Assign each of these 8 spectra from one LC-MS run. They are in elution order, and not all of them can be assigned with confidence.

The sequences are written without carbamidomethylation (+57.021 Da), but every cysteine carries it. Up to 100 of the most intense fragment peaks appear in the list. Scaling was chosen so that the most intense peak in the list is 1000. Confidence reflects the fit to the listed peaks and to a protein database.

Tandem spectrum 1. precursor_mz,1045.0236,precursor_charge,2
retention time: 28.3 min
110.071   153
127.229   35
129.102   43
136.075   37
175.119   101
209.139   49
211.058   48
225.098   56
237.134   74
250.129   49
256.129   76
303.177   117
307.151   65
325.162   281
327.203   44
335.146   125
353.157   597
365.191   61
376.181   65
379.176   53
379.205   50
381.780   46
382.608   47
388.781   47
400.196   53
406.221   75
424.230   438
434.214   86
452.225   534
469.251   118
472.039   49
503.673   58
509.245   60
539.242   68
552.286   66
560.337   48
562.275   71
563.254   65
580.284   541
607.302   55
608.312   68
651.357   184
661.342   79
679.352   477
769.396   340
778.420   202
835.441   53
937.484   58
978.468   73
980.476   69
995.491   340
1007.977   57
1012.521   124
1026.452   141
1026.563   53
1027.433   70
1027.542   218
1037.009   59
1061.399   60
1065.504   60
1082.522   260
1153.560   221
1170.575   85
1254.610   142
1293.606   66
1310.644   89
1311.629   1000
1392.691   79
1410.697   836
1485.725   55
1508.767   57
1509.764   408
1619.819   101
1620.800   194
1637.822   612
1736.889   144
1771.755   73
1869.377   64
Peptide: unknown
Precursor neutral mass: 2088.033 Da

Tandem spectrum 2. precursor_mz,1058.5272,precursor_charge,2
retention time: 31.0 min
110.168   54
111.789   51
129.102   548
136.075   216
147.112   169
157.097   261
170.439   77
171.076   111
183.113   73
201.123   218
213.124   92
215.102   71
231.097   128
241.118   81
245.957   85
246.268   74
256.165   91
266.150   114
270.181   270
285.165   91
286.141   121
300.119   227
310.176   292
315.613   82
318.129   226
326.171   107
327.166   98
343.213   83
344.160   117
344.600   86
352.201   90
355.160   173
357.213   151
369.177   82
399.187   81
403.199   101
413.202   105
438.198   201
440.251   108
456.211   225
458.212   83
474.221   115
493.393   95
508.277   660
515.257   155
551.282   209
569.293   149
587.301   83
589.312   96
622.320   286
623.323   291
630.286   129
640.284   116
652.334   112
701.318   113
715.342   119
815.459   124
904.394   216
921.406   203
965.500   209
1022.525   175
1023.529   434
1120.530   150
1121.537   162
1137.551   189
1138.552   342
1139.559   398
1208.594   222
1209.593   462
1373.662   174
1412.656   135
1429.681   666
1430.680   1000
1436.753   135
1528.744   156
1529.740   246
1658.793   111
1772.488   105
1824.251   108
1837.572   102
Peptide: GVLSTEVGYAN[Deamidated]GNTKNPTYK with an M+2 precursor (90%)
Modified residues: deamidation on N11 | Molecular formula: C92H144N24O33 | Calculated mass: 2113.0328 Da | Precursor neutral mass: 2115.040 Da (M+2 peak)
Labelled peaks: 129.102: a2 | 136.075: imm. Y | 147.112: y1 | 157.097: b2 | 270.181: b3 | 286.141: internal EVG | 300.119: internal STE-H2O | 310.176: y2 | 318.129: internal STE | 357.213: b4 | 440.251: b5-H2O | 508.277: y4 | 569.293: b6-H2O | 587.301: b6 | 622.320: y5 | 623.323: y5 M+1 | 965.500: y8 | 1022.525: y9 | 1023.529: y9 M+1 | 1120.530: y10-NH3 | 1121.537: y10-NH3 M+1 | 1137.551: y10 | 1138.552: y10 M+1 | 1139.559: y10 M+2 | 1208.594: y11 | 1209.593: y11 M+1

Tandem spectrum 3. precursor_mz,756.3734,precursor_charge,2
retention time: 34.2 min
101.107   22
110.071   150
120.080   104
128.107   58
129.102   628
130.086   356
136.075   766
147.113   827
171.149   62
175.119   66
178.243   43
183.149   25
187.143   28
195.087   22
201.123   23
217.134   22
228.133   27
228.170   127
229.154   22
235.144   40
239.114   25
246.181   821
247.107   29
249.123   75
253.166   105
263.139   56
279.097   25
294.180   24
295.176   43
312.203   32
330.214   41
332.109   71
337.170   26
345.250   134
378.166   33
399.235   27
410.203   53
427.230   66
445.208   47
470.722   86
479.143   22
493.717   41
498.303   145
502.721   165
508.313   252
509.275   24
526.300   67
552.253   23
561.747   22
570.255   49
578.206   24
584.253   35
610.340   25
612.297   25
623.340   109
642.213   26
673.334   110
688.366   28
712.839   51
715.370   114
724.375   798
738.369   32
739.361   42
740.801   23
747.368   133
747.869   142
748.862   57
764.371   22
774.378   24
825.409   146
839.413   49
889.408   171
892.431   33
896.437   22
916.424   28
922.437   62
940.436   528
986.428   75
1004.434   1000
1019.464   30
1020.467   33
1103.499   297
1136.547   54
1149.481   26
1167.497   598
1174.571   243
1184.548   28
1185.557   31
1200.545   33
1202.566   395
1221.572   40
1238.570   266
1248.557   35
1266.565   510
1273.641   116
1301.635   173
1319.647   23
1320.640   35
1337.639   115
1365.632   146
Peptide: [Acetyl]-IRDVM[Oxidation]TDDYVVK (80%) / another sequence or form (20%)
Precursor neutral mass: 1510.732 Da
Labelled peaks: 101.107: imm. K | 128.107: a1 | 129.102: y1-H2O | 130.086: y1-NH3 | 136.075: imm. Y | 147.113: y1 | 228.170: y2-H2O | 229.154: y2-NH3 | 235.144: internal YV-CO | 246.181: y2 | 263.139: internal YV | 279.097: internal DY | 295.176: b2-NH3 | 312.203: b2 | 332.109: internal TDD | 345.250: y3 | 378.166: internal DYV | 399.235: a3 | 410.203: b3-NH3 | 427.230: b3 | 445.208: b7^2 | 479.143: internal M[Oxidation]TDD | 493.717: b8-H2O^2 | 498.303: a4 | 502.721: b8^2 | 508.313: y4 | 509.275: b4-NH3 | 526.300: b4 | 584.253: b9^2 | 623.340: y5 | 673.334: b5 | 724.375: precursor-CH4SO^2 | 738.369: y6 | 747.368: precursor-H2O^2 | 747.869: precursor-H2O^2 M+1 | 774.378: b6 | 825.409: b7-CH4SO | 839.413: y7 | 889.408: b7 | 940.436: b8-CH4SO | 986.428: b8-H2O | 1004.434: b8 | 1103.499: b9-CH4SO | 1136.547: y10-CH4SO | 1149.481: b9-H2O | 1167.497: b9 | 1200.545: y10 | 1202.566: b10-CH4SO | 1238.570: a10 | 1248.557: b10-H2O | 1266.565: b10 | 1301.635: b11-CH4SO | 1337.639: a11 | 1365.632: b11

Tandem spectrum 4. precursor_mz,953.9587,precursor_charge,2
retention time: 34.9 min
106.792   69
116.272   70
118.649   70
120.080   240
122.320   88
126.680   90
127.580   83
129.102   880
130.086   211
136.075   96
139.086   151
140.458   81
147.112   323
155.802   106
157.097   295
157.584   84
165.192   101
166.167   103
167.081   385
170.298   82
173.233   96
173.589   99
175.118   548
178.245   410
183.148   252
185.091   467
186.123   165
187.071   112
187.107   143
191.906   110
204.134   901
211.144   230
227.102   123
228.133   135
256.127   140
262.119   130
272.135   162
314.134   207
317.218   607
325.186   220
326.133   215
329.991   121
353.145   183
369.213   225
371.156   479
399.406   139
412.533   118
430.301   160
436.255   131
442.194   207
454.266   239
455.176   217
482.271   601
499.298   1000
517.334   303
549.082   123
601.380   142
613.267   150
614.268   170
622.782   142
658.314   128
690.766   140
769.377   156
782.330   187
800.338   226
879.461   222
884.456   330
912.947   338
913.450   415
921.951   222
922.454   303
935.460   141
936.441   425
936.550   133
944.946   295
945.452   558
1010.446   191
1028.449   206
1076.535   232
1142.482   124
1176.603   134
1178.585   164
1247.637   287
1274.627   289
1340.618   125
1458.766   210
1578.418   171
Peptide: [Acetyl]-AAEGAKDDLDNTM[Oxidation]SLLGK (90%)
Modified residues: acetylation on the N-terminus and oxidation on M13 | Molecular formula: C78H131N21O32S | Calculated mass: 1905.8990 Da | Mass error: +2.0 ppm | Precursor neutral mass: 1905.903 Da
Labelled peaks: 129.102: y1-H2O | 130.086: y1-NH3 | 147.112: y1 | 157.097: a2 | 167.081: b2-H2O | 185.091: b2 | 186.123: y2-H2O | 187.107: y2-NH3 | 204.134: y2 | 314.134: b3 | 317.218: y3 | 353.145: b4-H2O | 371.156: b4 | 430.301: y4 | 442.194: b5 | 517.334: y5 | 613.267: b12-H2O^2 | 782.330: b8-H2O | 800.338: b8 | 879.461: y8 | 921.951: precursor-CH4SO^2 | 922.454: precursor-CH4SO^2 M+1 | 944.946: precursor-H2O^2 | 945.452: precursor-H2O^2 M+1 | 1010.446: b10-H2O | 1028.449: b10 | 1142.482: b11

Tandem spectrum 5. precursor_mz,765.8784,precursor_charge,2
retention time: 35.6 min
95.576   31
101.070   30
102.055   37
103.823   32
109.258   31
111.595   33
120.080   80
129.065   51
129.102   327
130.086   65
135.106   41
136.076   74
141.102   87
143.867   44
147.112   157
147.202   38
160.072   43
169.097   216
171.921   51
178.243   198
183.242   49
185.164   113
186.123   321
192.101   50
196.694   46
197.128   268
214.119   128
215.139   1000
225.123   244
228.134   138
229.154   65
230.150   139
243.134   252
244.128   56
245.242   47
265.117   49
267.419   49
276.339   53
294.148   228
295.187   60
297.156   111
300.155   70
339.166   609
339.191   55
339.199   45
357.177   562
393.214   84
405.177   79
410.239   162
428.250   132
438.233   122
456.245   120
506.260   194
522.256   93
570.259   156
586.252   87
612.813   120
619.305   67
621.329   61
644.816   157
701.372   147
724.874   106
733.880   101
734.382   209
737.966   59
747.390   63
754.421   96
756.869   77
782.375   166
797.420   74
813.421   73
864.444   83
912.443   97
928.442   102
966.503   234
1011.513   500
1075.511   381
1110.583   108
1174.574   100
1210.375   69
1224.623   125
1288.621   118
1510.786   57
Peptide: EINVFDKVFEM[Dioxidation]K (90%)
Modified residues: dioxidation on M11 | Molecular formula: C69H107N15O22S | Calculated mass: 1529.7436 Da | Mass error: -0.9 ppm | Precursor neutral mass: 1529.742 Da
Labelled peaks: 102.055: a1 | 120.080: imm. F | 129.102: y1-H2O | 130.086: y1-NH3 | 147.112: y1 | 215.139: a2 | 225.123: b2-H2O | 243.134: b2 | 339.166: b3-H2O | 357.177: b3 | 428.250: a4 | 438.233: b4-H2O | 456.245: b4 | 586.252: y4 | 644.816: y10^2 | 756.869: precursor-H2O^2 | 813.421: y6 | 928.442: y7 | 1075.511: y8 | 1174.574: y9 | 1288.621: y10

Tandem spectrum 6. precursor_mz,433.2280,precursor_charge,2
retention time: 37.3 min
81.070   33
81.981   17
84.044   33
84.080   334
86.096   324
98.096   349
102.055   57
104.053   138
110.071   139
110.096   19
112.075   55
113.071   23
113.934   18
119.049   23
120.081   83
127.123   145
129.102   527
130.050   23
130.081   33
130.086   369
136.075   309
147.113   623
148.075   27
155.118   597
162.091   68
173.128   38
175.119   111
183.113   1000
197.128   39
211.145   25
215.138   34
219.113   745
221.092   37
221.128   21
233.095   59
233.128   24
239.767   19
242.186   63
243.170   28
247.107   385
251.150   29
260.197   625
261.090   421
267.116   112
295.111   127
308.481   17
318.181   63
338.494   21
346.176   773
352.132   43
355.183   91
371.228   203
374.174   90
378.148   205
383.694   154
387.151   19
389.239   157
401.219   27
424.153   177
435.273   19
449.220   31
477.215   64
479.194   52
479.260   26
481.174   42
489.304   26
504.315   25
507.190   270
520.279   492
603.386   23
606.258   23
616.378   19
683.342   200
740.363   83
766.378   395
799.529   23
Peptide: [Delta:H(2)C(2)]-VGYMELK (90%)
Modified residues: an acetaldehyde adduct on the N-terminus | Calculated mass: 864.4415 Da | Mass error: -0.1 ppm | Protein: Lipocalin-like domain-containing protein (CTI18_04615, A0A2G8IAY5) | Taxon: Prevotella intermedia | Precursor neutral mass: 864.441 Da
Labelled peaks: 84.044: imm. E-H2O | 84.080: imm. K-NH3 | 86.096: imm. L/I | 98.096: a1 | 102.055: imm. E | 104.053: imm. M | 129.102: y1-H2O | 130.086: y1-NH3 | 136.075: imm. Y | 147.113: y1 | 155.118: a2 | 183.113: b2 | 221.092: internal GY | 233.095: internal ME-CO | 242.186: y2-H2O | 243.170: y2-NH3 | 260.197: y2 | 261.090: internal ME | 267.116: internal YM-CO | 295.111: internal YM | 318.181: a3 | 346.176: b3 | 352.132: internal GYM | 371.228: y3-H2O | 374.174: internal MEL | 389.239: y3 | 424.153: internal YME | 449.220: a4 | 477.215: b4 | 481.174: internal GYME | 520.279: y4 | 606.258: b5 | 683.342: y5 | 740.363: y6

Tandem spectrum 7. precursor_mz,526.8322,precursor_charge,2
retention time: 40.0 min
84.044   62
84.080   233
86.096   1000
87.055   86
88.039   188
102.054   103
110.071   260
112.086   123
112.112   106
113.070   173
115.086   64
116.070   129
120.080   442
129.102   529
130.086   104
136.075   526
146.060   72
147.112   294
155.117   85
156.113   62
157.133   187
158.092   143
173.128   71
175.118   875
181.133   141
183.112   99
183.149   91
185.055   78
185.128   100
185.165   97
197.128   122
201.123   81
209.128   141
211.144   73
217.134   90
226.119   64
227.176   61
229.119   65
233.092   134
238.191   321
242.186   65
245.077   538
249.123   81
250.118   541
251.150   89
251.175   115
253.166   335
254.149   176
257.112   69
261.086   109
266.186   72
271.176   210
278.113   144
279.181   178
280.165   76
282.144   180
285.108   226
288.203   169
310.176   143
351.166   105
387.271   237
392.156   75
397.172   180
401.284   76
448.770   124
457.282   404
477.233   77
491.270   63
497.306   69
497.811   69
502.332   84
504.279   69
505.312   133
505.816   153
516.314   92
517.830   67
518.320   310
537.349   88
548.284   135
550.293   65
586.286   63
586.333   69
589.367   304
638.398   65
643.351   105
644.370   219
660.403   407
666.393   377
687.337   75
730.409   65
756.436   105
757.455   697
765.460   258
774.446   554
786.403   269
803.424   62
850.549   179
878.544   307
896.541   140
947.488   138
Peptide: [Delta:H(2)C(2)]-LRLQEVLR (85%) / another sequence or form (15%)
Modified residues: an acetaldehyde adduct on the N-terminus | Calculated mass: 1051.6502 Da | Mass error: -0.3 ppm | Protein: Threonine--tRNA ligase (thrS, A0A0S3UHV0) | Taxon: Prevotella intermedia | Precursor neutral mass: 1051.650 Da
Labelled peaks: 84.044: imm. E-H2O | 86.096: imm. L/I | 102.054: imm. E | 112.086: imm. R-NH3 | 112.112: a1 | 158.092: y1-NH3 | 175.118: y1 | 271.176: y2-NH3 | 279.181: b2-NH3 | 288.203: y2 | 387.271: y3 | 448.770: y7-NH3^2 | 457.282: y7^2 | 516.314: y4 | 517.830: precursor-H2O^2 | 518.320: precursor-NH3^2 | 537.349: b4 | 638.398: a5 | 644.370: y5 | 666.393: b5 | 757.455: y6 | 765.460: b6 | 850.549: a7 | 878.544: b7

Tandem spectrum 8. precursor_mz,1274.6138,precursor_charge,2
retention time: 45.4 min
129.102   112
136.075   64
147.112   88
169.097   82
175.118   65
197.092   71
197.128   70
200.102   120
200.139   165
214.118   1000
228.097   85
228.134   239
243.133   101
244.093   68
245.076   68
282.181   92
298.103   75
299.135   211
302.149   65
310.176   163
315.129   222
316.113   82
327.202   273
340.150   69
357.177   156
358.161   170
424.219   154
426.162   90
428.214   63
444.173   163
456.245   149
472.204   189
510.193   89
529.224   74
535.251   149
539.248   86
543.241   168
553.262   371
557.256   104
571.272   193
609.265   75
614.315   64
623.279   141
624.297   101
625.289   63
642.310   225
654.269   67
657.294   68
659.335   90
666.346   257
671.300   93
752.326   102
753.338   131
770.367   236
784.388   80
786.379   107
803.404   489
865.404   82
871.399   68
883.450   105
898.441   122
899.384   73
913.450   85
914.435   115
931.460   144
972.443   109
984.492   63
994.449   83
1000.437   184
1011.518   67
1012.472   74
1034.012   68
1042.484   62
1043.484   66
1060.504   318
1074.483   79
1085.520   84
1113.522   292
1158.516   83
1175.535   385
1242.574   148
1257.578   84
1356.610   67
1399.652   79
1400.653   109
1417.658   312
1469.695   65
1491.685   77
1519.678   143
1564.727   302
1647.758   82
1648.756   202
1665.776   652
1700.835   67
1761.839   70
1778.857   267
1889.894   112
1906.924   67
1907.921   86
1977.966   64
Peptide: VNIEDAQITFE[Methyl]VDEQHIENYK (90%)
Modified residues: methylation on E11 | Molecular formula: C112H170N28O40 | Calculated mass: 2547.2129 Da | Mass error: +0.1 ppm | Protein: Large ribosomal subunit protein uL6 (rplF, A0A2A6EDS4) | Taxon: Prevotella intermedia | Precursor neutral mass: 2547.213 Da
Labelled peaks: 129.102: y1-H2O | 136.075: imm. Y | 147.112: y1 | 197.092: b2-NH3 | 200.102: internal AQ | 200.139: internal NI-CO | 214.118: b2 | 228.134: internal NI | 243.133: internal IE | 244.093: internal EN | 245.076: internal ED | 298.103: internal EDA-H2O | 310.176: y2 | 315.129: internal DAQ | 316.113: internal EDA | 327.202: b3 | 340.150: internal IED-H2O | 357.177: internal NIE | 358.161: internal IED | 424.219: y3 | 428.214: internal DAQI | 444.173: internal EDAQ | 456.245: b4 | 472.204: internal NIED | 510.193: internal DEQH | 535.251: y4-H2O | 553.262: y4 | 571.272: b5 | 614.315: a6 | 624.297: b6-H2O | 642.310: b6 | 666.346: y5 | 753.338: b7-NH3 | 770.367: b7 | 786.379: y6-NH3 | 803.404: y6 | 883.450: b8 | 913.450: y7-H2O | 914.435: y7-NH3 | 931.460: y7 | 984.492: b9 | 1043.484: y8-NH3 | 1060.504: y8 | 1175.535: y9 | 1399.652: y11-H2O | 1400.653: y11-H2O M+1 | 1417.658: y11 | 1564.727: y12 | 1647.758: y13-H2O | 1648.756: y13-NH3 | 1665.776: y13 | 1761.839: y14-NH3 | 1778.857: y14 | 1889.894: y15-NH3 | 1906.924: y15 | 1907.921: y15 M+1 | 1977.966: y16

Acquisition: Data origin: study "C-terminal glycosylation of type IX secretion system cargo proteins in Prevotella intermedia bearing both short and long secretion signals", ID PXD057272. The sample analysed here came from Prevotella intermedia ATCC 25611 = DSM 20706. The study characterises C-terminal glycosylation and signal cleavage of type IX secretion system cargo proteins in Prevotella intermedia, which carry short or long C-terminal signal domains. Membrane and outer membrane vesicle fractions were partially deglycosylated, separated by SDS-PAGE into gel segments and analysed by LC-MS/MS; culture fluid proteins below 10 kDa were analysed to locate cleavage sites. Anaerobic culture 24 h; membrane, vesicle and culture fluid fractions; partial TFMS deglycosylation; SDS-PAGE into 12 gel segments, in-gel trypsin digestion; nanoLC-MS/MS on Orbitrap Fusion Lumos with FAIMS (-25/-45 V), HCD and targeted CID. The sample: strain: ATCC 25611; medium: brain-heart infusion and tryptic soy broth with hemin, vitamin K and cysteine; time: 24 h growth. Enzyme used for proteolysis: trypsin. Which instrument? Orbitrap Fusion Lumos.